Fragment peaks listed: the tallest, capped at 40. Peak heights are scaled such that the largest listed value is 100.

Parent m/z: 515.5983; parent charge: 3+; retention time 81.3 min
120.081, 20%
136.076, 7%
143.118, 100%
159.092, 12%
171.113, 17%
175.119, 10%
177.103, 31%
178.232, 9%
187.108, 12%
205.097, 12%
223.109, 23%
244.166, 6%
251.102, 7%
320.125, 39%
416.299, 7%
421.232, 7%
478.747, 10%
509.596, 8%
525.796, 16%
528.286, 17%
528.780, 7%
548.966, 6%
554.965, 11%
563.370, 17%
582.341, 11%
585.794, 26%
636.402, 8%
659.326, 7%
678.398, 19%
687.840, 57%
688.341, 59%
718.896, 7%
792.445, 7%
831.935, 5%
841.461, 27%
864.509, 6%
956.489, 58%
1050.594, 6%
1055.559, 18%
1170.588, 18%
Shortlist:
1. GIGFDVDYDFLKR | almost certain, 99%
Chemical formula: C72H105N17O21
Share of listed intensity explained: 79%
Bonds covered: 10 of 12
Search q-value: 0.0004
Protein: Inter-alpha-trypsin inhibitor heavy chain H2 (Itih2, Q61703)
Location: 452-464
Specificity: one end was not made by the enzyme
Order taken from the database: G1-I2, L11-K12
Marked peaks:
120.08 immonium F
136.08 immonium Y
143.12 a2
171.11 b2
175.12 y1
177.10 GF-CO internal
205.10 GF internal
320.13 GFD internal
416.30 y3
421.23 y6^2+
478.75 y7^2+
509.60 precursor-H2O^3+
528.29 y8^2+
563.37 y4
585.79 y9^2+
659.33 y10^2+
678.40 y5
687.84 y11^2+
688.34 y11^2+ isotope
841.46 y6
956.49 y7
1055.56 y8
1170.59 y9

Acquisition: Enzyme used for proteolysis: trypsin. Spectra were recorded on Orbitrap Fusion Lumos using HCD fragmentation.